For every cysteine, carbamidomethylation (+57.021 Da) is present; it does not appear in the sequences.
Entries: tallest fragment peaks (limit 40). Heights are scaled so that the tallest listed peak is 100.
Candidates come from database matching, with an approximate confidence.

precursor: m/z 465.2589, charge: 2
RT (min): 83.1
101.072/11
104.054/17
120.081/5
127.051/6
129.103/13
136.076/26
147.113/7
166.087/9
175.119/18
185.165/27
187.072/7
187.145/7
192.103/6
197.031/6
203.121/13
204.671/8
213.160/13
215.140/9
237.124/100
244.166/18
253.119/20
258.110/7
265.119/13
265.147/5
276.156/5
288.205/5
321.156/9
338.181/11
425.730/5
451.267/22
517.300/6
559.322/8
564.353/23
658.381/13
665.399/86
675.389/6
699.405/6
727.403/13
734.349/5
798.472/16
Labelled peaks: imm(Y) (136.076) | y1 (175.119) | internal-TL-CO (187.145) | internal-TL (215.140) | a2 (237.124) | b2 (265.119) | y2-NH3 (321.156) | y2 (338.181) | y3 (451.267) | y4 (564.353) | y5 (665.399)
Suggested sequence: TYTLIYR
Est. probability: 99%
Precursor error: +1.5 ppm
Explained intensity: 53%
Backbone bonds with an ion: 5 of 6
Protein: Obscurin (OBSCN, Q5VST9)
Residues: 2254-2260

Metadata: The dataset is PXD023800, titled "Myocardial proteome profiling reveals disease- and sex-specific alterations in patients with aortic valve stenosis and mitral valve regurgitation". Sample origin: Homo sapiens. Sample conditions: run type: pooled QC; method: Q Exactive HF-X, label-free data-dependent acquisition, unfractionated. Proteolytic enzyme: trypsin. Ions fragmented via HCD.